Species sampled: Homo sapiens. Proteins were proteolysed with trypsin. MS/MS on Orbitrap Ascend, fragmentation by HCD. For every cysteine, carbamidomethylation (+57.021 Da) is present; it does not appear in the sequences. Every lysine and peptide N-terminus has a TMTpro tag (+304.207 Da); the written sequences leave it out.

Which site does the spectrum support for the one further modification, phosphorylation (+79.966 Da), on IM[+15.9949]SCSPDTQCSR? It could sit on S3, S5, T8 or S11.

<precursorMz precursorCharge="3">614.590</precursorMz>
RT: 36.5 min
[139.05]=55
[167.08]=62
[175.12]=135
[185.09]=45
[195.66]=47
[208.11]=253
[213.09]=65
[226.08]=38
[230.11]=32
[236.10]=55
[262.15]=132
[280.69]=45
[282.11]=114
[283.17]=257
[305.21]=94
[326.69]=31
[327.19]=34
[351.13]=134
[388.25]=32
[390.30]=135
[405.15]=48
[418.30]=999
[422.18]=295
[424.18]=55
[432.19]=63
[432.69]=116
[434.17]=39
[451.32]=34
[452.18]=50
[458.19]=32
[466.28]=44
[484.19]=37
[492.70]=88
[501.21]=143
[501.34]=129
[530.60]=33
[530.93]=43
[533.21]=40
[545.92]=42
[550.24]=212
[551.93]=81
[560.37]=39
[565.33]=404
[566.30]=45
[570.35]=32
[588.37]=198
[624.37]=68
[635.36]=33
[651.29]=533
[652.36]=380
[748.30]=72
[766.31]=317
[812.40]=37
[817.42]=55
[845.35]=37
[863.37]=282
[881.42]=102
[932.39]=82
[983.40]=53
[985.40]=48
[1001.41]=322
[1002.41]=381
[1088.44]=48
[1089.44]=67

The ion evidence from b3 at 652.36 and b4 at 812.40 matches a modified S5 and not a modification on S3. Judged by y5 at 651.29, y6 at 766.31 and y7 at 863.37, the fit is to S5 and not to T8. The assignment to S5 agrees with y3 at 422.18, y5 at 651.29 and y6 at 766.31, while the assignment to S11 does not. The site of modification is S5; the peptide is IM[+15.9949]SCS[+79.9663]PDTQCSR.

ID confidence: near certain, 99%
Peak assignments: y1 = 175.12; internal PD-CO = 185.09; internal PD = 213.09; internal TQ = 230.11; y2 = 262.15; whole tag = 305.21; a1 = 390.30; y3-NH3 = 405.15; b1 = 418.30; y3 = 422.18; y7++ = 432.19; b2-CH4SO = 501.34; y4-NH3 = 533.21; y4 = 550.24; b2 = 565.33; b3-CH4SO = 588.37; a3 = 624.37; y5 = 651.29; b3 = 652.36; y6-H2O = 748.30; y6 = 766.31; b4 = 812.40; y7-H2O = 845.35; y7 = 863.37; b5-H3PO4 = 881.42; y8-H3PO4 = 932.39